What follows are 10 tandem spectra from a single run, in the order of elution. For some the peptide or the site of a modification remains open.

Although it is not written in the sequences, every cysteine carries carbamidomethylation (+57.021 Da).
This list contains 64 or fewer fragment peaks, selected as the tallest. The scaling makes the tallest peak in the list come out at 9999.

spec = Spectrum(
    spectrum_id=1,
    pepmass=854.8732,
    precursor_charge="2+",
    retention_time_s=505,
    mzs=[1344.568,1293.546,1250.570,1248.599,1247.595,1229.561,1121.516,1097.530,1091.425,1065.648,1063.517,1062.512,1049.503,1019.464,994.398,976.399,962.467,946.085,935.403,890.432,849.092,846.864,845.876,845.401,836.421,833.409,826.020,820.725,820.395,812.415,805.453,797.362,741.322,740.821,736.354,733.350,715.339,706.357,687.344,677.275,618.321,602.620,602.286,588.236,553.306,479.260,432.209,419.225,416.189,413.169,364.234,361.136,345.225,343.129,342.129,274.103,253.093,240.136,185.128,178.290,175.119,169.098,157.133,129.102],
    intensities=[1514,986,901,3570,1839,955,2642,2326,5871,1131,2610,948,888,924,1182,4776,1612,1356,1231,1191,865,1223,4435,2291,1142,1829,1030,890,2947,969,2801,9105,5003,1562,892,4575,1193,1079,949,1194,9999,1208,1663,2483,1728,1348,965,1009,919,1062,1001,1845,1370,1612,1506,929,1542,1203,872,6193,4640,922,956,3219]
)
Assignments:
175.119	y1+ +R
345.225	y3+ +AV
618.321	y6+ +GSE
733.350	y7+ +N[+0.9840]
935.403	y9+ +SD
1121.516	y11+ +SV
1293.546	y13+ +GD
797.362	y16++ +SGR
416.189	b4+
588.236	b6+ +GD
976.399	b10+
1091.425	b11+ +N[+0.9840]
715.339	y7-H2O+
845.876	precursor-H2O++
274.103	GSE internal
Peptide: DSGRGDSVSDN[+0.9840]GSEAVR - 99%
Calculated mass: 1707.7296 Da
Backbone bonds with an ion: 8 of 16
Protein match: Programmed cell death protein 4 (Pdcd4, Q61823)

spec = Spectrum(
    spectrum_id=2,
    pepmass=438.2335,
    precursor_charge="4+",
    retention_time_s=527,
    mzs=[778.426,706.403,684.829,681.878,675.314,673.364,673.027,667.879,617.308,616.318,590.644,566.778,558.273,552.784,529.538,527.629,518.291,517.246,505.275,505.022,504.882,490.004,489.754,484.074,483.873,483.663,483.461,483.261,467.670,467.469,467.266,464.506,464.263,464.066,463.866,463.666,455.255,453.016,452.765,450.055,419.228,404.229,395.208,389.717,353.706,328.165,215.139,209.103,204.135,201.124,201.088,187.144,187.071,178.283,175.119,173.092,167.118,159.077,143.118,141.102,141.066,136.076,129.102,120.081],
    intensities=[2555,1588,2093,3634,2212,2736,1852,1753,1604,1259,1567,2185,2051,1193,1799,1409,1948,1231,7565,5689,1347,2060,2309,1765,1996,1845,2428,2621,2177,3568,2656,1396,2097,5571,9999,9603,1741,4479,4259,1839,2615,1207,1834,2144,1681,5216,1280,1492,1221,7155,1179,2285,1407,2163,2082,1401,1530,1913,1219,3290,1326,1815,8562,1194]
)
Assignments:
204.135	y2+ +GK
419.228	y5+ +SGA
518.291	y6+ +V
201.124	b2+ +IS
517.246	b9++
566.778	b10++ +V
616.318	b11++ +V
129.102	y1-H2O+
558.273	b10-NH3++
Peptide: ISKDSDCRAVVVSGAGK selected as M+1 - 45%

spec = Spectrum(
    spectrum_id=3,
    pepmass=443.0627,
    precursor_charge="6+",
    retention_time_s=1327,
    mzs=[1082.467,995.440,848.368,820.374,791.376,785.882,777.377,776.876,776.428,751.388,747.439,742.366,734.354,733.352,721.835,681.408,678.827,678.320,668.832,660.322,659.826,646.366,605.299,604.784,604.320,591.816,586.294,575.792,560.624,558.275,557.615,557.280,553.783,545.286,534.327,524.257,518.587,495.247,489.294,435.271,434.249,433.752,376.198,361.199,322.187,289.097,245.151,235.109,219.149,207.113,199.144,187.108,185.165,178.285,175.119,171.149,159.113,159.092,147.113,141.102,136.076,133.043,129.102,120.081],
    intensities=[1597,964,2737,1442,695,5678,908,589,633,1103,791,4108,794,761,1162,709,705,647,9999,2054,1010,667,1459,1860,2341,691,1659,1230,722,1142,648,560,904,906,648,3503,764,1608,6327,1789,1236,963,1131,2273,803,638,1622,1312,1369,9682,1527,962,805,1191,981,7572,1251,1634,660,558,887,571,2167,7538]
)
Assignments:
147.113	y1+ +K
553.783	y8++
560.624	y13+++
289.097	b3+ +AGC
129.102	y1-H2O+
120.081	imm. F
133.043	imm. C(cam)
136.076	imm. Y
Peptide: AGCPELVFVSHVIHPCHFYVRK selected as M+1 - 30%

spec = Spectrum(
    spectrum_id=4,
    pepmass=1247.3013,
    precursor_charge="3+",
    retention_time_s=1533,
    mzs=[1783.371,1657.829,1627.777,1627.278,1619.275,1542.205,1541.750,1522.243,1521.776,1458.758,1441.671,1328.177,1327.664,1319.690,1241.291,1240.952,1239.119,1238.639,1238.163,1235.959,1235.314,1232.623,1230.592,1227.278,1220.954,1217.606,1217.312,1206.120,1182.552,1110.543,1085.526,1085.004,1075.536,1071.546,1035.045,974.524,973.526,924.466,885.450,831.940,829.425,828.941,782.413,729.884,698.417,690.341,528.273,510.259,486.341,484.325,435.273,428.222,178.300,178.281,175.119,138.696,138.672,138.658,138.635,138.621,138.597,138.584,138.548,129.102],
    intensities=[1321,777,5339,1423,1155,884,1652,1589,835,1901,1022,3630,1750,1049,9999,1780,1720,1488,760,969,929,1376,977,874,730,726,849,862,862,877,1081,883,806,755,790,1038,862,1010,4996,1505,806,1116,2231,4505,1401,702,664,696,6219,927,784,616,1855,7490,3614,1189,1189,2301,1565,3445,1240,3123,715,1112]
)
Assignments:
175.119	y1+ +R
486.341	y4+ +IVV
698.417	y6+ +PD
1035.045	y20++
1327.664	y24++
528.273	b6+
1541.750	b14+
1627.278	b31++
510.259	b6-H2O+
1240.952	precursor-H2O+++
1241.291	precursor-NH3+++
1627.777	b31++ iso1
Peptide: ATGGQIITVEDHYREGGIGEAVCAAISREPDIVVR selected as M+1 - 60%

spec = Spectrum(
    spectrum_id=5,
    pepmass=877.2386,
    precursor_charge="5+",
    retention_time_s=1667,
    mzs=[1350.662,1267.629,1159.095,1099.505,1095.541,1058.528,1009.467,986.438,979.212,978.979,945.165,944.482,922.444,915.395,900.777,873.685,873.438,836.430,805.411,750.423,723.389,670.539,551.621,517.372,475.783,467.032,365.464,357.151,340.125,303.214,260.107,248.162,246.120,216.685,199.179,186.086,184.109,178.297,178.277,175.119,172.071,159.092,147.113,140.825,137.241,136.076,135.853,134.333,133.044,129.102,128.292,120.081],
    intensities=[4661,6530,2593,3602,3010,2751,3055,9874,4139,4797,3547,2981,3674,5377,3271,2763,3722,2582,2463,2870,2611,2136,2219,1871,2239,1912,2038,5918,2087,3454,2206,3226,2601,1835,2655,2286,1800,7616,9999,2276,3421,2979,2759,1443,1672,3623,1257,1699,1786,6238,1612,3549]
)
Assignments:
147.113	y1+ +K
303.214	y2+ +R
915.395	y7+
986.438	y8+ +A
1099.505	y9+ +L
172.071	b2+ +NG
357.151	b4+ +GQ
129.102	y1-H2O+
340.125	b4-NH3+
750.423	b8-NH3+
873.438	precursor-NH3^5
133.044	imm. C(cam)
136.076	imm. Y
159.092	imm. W
Peptide: NGGQILIADLRGHEGPVWQVAWAHPMYGNILASCSYDRK selected as M+2 - 60%

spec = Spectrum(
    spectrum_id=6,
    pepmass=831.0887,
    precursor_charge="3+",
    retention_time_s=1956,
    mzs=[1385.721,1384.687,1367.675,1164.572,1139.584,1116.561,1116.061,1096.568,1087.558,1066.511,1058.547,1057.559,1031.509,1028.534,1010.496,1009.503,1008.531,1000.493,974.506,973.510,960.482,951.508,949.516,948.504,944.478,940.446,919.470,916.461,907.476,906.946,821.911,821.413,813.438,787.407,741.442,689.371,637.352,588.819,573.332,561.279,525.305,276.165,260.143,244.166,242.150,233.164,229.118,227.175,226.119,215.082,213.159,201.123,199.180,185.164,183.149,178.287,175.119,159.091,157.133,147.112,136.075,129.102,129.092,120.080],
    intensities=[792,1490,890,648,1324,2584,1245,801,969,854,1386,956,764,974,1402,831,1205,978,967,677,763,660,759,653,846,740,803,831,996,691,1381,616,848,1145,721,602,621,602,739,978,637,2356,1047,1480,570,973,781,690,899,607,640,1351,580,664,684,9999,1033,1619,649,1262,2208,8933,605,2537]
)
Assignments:
147.112	y1+ +K
637.352	y5+
1008.531	y8+ +ENK
1139.584	y9+ +M
1367.675	y11+ +DL
906.946	y15++
1087.558	y18++ +FDV
1116.061	y19++ +G
260.143	b2+ +MK
1010.496	b9+
129.102	y1-H2O+
561.279	y9-H2O++
120.080	imm. F
1116.561	y19++ iso1
Peptide: MKGFDVFNALDLMENKTFLEK selected as M+1 - 90%
Calculated mass: 2489.2335 Da
Backbone bonds with an ion: 9 of 20
Protein match: Glycylpeptide N-tetradecanoyltransferase 1 (Nmt1, O70310)

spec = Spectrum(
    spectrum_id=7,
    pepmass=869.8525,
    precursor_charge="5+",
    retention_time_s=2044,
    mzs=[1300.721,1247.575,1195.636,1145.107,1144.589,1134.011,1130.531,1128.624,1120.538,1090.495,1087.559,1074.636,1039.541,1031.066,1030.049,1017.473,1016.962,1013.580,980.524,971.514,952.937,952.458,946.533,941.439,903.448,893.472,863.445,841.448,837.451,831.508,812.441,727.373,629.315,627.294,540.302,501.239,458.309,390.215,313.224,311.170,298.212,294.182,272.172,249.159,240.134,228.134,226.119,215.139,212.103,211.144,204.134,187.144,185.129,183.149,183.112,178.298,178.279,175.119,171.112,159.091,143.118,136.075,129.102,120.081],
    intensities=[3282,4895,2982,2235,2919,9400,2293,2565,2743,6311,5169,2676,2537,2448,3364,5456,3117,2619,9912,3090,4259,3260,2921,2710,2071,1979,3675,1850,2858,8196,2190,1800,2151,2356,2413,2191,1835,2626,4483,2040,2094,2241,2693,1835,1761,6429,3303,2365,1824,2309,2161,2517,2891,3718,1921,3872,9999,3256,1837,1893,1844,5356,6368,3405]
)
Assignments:
175.119	y1+ +R
458.309	y4+ +IGL
831.508	y7+ +PLY
946.533	y8+ +D
1074.636	y9+ +K
980.524	y17++
1030.049	y18++ +V
1087.559	y19++ +D
185.129	b2+ +LA
298.212	b3+ +L
1120.538	b11+
971.514	y17-H2O++
311.170	VNP internal
540.302	PITLD internal
627.294	PQQCL internal
136.075	imm. Y
Peptide: LALYTACGGVNPQQCLPITLDVGTENEELLKDPLYIGLR selected as M+1 - 90%
Calculated mass: 4343.2181 Da
Backbone bonds with an ion: 11 of 38
Protein match: NADP-dependent malic enzyme (Me1, P06801)

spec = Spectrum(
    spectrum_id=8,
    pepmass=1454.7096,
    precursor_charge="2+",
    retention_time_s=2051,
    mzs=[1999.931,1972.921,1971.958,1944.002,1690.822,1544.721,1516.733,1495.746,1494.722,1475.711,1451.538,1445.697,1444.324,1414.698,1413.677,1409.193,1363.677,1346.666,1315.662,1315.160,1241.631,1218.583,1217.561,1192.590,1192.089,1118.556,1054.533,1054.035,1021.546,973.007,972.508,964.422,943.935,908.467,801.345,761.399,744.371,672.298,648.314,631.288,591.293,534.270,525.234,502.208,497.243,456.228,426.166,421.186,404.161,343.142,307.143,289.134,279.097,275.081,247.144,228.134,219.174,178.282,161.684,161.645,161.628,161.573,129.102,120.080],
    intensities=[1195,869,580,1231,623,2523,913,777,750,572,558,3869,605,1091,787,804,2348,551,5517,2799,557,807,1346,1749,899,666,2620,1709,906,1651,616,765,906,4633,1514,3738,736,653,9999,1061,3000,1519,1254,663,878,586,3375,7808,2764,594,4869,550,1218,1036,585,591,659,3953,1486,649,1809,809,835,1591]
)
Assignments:
307.143	y2+ +CK
421.186	y3+ +N
534.270	y4+ +I
591.293	y5+ +G
648.314	y6+ +G
761.399	y7+ +L
908.467	y8+ +F
1021.546	y9+ +I
1363.677	y12+ +PNM
1494.722	y13+ +M
1944.002	y17+
972.508	y17++
1054.035	y18++ +Y
1118.556	y19++ +E
1192.089	y20++ +F
1241.631	y21++ +V
1315.160	y22++ +F
279.097	b2+ +YD
426.166	b3+ +F
525.234	b4+ +V
672.298	b5+ +F
801.345	b6+ +E
1217.561	b9+ +YPR
1413.677	b11+ +PV
1544.721	b12+ +M
943.935	b15++ +PNM
1999.931	b16+ +I
129.102	y1-H2O+
289.134	y2-H2O+
404.161	y3-NH3+
631.288	y6-NH3+
744.371	y7-NH3+
1346.666	y12-NH3+
497.243	a4+
1516.733	a12+
1971.958	a16+
1445.697	precursor-NH3++
228.134	IN internal
247.144	FV internal
275.081	NC internal
343.142	MPN internal
456.228	PNMI internal
120.080	imm. F
973.007	y17++ iso1
1054.533	y18++ iso1
1192.590	y20++ iso1
1315.662	y22++ iso1
Peptide: YDFVFEYPRPVMPNMIFLGGINCK selected as M+1 - 50%; else YDFVFEYPRPVMPNMIFIGGINCK selected as M+1 - 50%

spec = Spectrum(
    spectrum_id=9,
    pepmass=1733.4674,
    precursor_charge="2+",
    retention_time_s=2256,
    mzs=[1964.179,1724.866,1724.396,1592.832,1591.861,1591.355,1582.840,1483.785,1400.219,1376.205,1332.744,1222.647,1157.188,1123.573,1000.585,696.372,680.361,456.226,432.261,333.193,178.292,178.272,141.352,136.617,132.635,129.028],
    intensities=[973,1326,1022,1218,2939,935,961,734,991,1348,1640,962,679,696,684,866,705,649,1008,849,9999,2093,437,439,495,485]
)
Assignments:
333.193	y2+ +WK
432.261	y3+ +V
1332.744	y11+
1591.355	y28++
1592.832	b15+
1222.647	b23++
1582.840	y28-NH3++
1591.861	y28++ iso1
Peptide: AIVPGIVQNSPDCKIIIVTNPVDILTYVVWK selected as M+1 - 60%

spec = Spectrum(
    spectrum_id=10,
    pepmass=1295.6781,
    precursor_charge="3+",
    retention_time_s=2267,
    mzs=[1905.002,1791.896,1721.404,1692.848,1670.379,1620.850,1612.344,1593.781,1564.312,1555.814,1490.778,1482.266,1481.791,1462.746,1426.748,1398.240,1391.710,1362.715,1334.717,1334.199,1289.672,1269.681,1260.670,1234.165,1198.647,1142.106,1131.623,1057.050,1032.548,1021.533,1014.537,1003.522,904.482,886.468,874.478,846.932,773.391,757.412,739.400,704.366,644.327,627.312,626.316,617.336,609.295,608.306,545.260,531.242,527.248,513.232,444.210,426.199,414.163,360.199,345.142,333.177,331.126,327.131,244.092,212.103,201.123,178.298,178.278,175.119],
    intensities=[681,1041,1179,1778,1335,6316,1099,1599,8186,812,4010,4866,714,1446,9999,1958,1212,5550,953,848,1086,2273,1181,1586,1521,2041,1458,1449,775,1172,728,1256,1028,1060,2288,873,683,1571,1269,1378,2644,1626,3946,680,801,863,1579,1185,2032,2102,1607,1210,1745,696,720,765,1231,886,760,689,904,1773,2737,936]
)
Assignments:
175.119	y1+ +R
360.199	y3+ +NA
617.336	y5+ +KE
704.366	y6+ +S
874.478	y8+ +GL
1003.522	y9+ +E
1131.623	y10+ +K
1260.670	y11+ +E
1391.710	y12+ +M
1462.746	y13+ +A
1593.781	y14+ +M
1692.848	y15+ +V
846.932	y15++
1791.896	y16+ +V
1905.002	y17+ +L
1021.533	y18++ +H
1057.050	y19++ +A
1142.106	y21++ +GI
1198.647	y22++ +L
1234.165	y23++ +A
1269.681	y24++ +A
1334.199	y25++ +E
1362.715	y26++ +G
1398.240	y27++ +A
1426.748	y28++ +G
1490.778	y29++ +Q
1564.312	y30++ +F
1620.850	y31++ +L
1670.379	y32++ +V
201.123	b2+ +LS
444.210	b4+ +DQ
545.260	b5+ +T
644.327	b6+ +V
757.412	b7+ +L
904.482	b8+ +F
1032.548	b9+ +Q
1481.791	y29-H2O++
1482.266	y29-NH3++
1555.814	y30-NH3++
1612.344	y31-NH3++
426.199	b4-H2O+
527.248	b5-H2O+
626.316	b6-H2O+
739.400	b7-H2O+
886.468	b8-H2O+
1014.537	b9-H2O+
1289.672	precursor-NH3+++
244.092	DQ internal
327.131	DQT-H2O internal
331.126	SDQ internal
345.142	DQT internal
Peptide: LSDQTVLFQGAGEAALGIAHLVVMAMEKEGLSKENAR selected as M+1 - 99%
Calculated mass: 3882.9972 Da
Backbone bonds with an ion: 30 of 36
Protein match: NADP-dependent malic enzyme (Me1, P06801)

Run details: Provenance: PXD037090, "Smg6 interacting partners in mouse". Species: Mus musculus. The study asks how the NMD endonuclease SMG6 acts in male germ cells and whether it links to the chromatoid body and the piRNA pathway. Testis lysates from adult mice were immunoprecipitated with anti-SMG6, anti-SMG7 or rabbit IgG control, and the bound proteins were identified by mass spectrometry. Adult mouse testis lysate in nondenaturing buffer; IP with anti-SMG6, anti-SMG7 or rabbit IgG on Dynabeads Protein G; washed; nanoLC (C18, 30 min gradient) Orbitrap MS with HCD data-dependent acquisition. Sample details: material: chromatoid body from testis; genotype: Smg6 germ-cell conditional knockout (Ngn3-Cre); extract: DDX4 immunoprecipitation (chromatoid body isolation). The digest was prepared with trypsin. Mass spectrometer: LTQ Orbitrap Elite. Fragmentation method: HCD.